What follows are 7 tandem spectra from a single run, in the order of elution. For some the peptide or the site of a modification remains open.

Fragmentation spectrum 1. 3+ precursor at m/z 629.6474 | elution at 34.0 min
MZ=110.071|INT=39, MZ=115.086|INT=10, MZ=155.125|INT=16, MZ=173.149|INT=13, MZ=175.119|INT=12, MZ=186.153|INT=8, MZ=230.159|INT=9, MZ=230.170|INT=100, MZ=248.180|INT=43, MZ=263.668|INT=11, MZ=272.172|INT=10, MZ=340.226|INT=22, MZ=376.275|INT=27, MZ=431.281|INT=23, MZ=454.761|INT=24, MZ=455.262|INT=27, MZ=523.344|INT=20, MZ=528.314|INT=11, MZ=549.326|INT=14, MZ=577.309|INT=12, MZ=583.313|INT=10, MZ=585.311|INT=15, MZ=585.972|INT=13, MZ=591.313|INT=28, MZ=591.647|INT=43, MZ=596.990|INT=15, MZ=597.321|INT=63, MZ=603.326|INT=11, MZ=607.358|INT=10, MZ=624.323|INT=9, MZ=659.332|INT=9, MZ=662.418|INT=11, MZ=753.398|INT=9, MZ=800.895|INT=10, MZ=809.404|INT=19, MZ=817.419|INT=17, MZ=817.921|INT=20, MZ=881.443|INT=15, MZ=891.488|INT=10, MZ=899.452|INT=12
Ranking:
- (tmt)-S(ph)RSHSDNDRFK(tmt) (confidence 55%)
- (tmt)-SRS(ph)HSDNDRFK(tmt) (confidence 35%)
- (tmt)-SRSHS(ph)DNDRFK(tmt) (confidence 10%)
Labelled peaks (best match): y1+ (376.28); y2+ (523.34); y3++ (340.23); y5++ (454.76); y8++ (624.32); y3-NH3+ (662.42); y5-NH3+ (891.49); b6-H3PO4+ (881.44); p-H3PO4+++ (596.99); Imm-H (110.07); tag ion (230.17); y5++ isotope (455.26)

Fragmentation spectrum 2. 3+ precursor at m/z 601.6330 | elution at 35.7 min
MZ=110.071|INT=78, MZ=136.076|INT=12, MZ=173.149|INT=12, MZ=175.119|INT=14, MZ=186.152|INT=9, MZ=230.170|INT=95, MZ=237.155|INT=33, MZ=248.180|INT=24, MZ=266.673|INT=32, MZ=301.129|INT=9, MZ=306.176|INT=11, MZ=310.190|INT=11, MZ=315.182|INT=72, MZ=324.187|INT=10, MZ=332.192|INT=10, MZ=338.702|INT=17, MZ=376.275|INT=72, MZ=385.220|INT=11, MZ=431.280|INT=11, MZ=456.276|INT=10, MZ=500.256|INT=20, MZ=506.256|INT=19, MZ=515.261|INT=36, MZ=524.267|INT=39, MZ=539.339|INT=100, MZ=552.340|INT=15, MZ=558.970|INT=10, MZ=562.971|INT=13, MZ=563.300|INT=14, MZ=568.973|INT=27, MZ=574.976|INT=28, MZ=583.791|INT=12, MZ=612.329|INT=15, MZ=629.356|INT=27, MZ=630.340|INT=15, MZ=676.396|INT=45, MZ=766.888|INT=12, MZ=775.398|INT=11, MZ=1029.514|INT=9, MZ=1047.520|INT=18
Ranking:
- (tmt)-SRSS(ph)PSTDHYK(tmt) (confidence 80%)
- (tmt)-SRS(ph)SPSTDHYK(tmt) (confidence 10%)
- (tmt)-SRSSPS(ph)TDHYK(tmt) (confidence 10%)
Labelled peaks (best match): y1+ (376.28); y2+ (539.34); y3+ (676.40); y3++ (338.70); b2++ (237.16); b2-NH3+ (456.28); b4-H3PO4+ (629.36); b4-H3PO4++ (315.18); b8-H3PO4+ (1029.51); b8-H3PO4++ (515.26); b9-H3PO4++ (583.79); p-H3PO4+++ (568.97); int. HY (301.13); Imm-H (110.07); Imm-Y (136.08); tag ion (230.17)

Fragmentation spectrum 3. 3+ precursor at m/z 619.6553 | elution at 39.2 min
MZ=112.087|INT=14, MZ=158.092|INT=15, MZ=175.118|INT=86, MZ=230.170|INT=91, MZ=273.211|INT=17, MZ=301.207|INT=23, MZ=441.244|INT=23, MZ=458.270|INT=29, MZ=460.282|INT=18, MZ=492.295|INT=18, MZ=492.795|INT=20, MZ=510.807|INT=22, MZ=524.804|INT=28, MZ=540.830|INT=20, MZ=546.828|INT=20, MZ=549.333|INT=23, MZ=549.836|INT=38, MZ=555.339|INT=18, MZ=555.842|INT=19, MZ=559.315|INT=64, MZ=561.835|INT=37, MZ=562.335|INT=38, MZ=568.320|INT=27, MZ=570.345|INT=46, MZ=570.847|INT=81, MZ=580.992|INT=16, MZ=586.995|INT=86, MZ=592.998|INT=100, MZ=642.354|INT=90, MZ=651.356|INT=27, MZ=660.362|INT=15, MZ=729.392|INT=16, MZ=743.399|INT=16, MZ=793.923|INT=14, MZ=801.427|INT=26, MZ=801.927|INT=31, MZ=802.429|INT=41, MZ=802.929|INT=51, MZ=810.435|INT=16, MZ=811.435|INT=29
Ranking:
- (tmt)-ASSSK(tmt)ES(ph)PSPSVR (confidence 95%)
Mods: a TMT 6/10/11-plex tag on the N-terminus, a TMT 6/10/11-plex tag on K5 and phosphorylation on S7
Labelled peaks: y1+ (175.12); y4+ (458.27); y6+ (642.35); b1+ (301.21); b5++ (460.28); b6++ (524.80); y1-NH3+ (158.09); y4-NH3+ (441.24); b7-H3PO4++ (559.32); b9-H3PO4++ (651.36); b11-H3PO4++ (743.40); a1+ (273.21); p-H3PO4+++ (587.00); Imm-R-NH3 (112.09); tag ion (230.17)

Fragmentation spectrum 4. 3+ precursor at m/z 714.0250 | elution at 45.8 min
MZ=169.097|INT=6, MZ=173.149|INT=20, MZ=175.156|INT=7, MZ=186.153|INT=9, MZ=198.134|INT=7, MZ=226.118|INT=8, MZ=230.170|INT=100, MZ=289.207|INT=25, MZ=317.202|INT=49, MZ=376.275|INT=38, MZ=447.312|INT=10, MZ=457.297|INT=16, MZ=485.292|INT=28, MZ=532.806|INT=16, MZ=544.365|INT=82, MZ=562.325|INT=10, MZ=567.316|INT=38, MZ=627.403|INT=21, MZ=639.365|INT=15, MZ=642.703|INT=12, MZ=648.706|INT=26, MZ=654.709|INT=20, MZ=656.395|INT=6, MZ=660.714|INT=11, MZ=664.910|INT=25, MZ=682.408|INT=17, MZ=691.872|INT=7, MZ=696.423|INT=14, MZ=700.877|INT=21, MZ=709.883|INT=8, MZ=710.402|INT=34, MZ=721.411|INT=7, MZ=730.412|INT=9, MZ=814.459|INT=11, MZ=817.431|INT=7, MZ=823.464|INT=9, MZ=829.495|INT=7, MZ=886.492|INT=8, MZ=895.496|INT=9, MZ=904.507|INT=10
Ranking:
- (tmt)-SPAPGAPTRS(ph)PST(ph)PAK(tmt) (confidence 90%)
Mods: a TMT 6/10/11-plex tag on the N-terminus, phosphorylation on S10, phosphorylation on T13 and a TMT 6/10/11-plex tag on K16
Labelled peaks: y1+ (376.28); y2+ (447.31); y3+ (544.37); b1+ (317.20); b3+ (485.29); b5+ (639.37); b6+ (710.40); b9++ (532.81); y4-H3PO4+ (627.40); b10-H3PO4++ (567.32); a1+ (289.21); a3+ (457.30); a6+ (682.41); int. PA (169.10); int. APG (226.12); tag ion (230.17)

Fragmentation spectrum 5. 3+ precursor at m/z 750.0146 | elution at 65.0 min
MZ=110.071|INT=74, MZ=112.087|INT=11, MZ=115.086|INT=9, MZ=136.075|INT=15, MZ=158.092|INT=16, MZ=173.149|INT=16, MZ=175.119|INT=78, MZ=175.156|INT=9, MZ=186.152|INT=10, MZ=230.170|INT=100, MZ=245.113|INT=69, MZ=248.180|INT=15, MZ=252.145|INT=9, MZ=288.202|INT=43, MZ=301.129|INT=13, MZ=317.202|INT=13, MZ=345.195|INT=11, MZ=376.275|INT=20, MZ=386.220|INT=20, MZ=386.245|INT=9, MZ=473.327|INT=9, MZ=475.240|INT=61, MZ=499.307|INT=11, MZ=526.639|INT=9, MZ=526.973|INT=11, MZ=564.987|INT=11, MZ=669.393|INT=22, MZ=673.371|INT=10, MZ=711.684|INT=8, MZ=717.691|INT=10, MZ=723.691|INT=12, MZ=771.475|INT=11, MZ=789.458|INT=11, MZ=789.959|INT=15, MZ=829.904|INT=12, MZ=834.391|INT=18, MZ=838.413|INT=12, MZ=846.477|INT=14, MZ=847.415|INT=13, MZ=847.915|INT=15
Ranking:
- (tmt)-SS(ph)ISSISGRDDLMDYHR (confidence 65%)
- (tmt)-SSIS(ph)SISGRDDLMDYHR (confidence 10%)
- (tmt)-SSISS(ph)ISGRDDLMDYHR (confidence 5%)
- anything else (confidence 20%)
Labelled peaks (best match): y1+ (175.12); y3+ (475.24); y6+ (834.39); b1+ (317.20); y1-NH3+ (158.09); b2-H3PO4+ (386.22); b3-H3PO4+ (499.31); b5-H3PO4+ (673.37); b14-H3PO4++ (838.41); Imm-H (110.07); Imm-R-NH3 (112.09); Imm-Y (136.08); tag ion (230.17)

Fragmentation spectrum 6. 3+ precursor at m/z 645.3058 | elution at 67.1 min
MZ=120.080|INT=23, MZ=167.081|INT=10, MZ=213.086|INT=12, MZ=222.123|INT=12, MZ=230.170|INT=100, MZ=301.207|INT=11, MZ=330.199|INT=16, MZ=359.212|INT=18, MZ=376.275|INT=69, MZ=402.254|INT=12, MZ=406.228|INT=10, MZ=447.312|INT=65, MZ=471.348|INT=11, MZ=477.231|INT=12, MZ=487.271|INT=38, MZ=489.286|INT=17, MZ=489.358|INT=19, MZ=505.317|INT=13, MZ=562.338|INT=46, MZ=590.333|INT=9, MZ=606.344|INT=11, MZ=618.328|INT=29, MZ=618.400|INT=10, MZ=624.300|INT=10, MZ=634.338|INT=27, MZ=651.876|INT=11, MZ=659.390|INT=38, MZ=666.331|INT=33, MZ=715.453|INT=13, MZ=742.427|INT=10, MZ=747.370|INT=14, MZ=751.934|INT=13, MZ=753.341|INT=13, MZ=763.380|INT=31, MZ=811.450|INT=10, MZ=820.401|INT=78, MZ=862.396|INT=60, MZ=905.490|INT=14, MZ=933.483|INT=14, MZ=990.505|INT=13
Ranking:
- (tmt)-SC(cam)FESS(ph)PDPELK(tmt) (confidence 70%)
- (tmt)-SC(cam)FES(ph)SPDPELK(tmt) (confidence 30%)
Labelled peaks (best match): y1+ (376.28); y2+ (489.36); y3+ (618.40); y4+ (715.45); b2+ (477.23); b3+ (624.30); b4+ (753.34); y2-H2O+ (471.35); Imm-F (120.08); tag ion (230.17)

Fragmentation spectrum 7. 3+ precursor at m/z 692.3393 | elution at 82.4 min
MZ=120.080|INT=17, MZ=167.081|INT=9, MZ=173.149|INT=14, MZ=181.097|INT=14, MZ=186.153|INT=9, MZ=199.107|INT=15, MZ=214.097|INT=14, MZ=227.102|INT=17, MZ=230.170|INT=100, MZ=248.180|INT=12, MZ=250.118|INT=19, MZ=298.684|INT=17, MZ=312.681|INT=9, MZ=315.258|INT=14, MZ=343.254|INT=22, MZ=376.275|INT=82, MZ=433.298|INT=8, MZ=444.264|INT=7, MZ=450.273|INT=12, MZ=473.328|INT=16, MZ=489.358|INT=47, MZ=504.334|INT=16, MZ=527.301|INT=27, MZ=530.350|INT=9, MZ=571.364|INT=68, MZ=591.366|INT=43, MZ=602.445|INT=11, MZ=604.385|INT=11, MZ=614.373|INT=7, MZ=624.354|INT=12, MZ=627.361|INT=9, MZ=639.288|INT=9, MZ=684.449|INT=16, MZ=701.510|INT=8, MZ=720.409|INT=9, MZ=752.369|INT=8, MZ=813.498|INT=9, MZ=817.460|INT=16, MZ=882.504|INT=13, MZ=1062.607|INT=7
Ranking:
- (tmt)-LIDLES(ph)PT(ph)PESQK(tmt) (confidence 99%)
Mods: a TMT 6/10/11-plex tag on the N-terminus, phosphorylation on S6, phosphorylation on T8 and a TMT 6/10/11-plex tag on K13
Labelled peaks: y1+ (376.28); y2+ (504.33); y3+ (591.37); y4+ (720.41); y5+ (817.46); b1+ (343.25); b3+ (571.36); b4+ (684.45); b5+ (813.50); b6-H3PO4+ (882.50); a1+ (315.26); tag ion (230.17)

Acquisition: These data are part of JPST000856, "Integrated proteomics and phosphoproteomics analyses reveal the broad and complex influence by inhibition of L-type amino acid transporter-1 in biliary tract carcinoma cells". Species sampled: Homo sapiens. Four biliary tract cancer cell lines were treated with the LAT1-specific inhibitor JPH203 to examine changes in protein expression and phosphorylation signalling. Treated and control samples of each cell line were labelled with tandem mass tags and analysed as whole proteome and as IMAC-enriched phosphoproteome, each labelled set split into several fractions. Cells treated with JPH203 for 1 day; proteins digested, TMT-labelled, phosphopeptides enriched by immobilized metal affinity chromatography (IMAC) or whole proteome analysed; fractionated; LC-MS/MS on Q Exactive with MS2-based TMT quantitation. Sample conditions: strain: HuCCT1; material: biliary tract cancer cells; extract: IMAC phosphopeptide enrichment. Protease used: trypsin. Spectra from Q Exactive.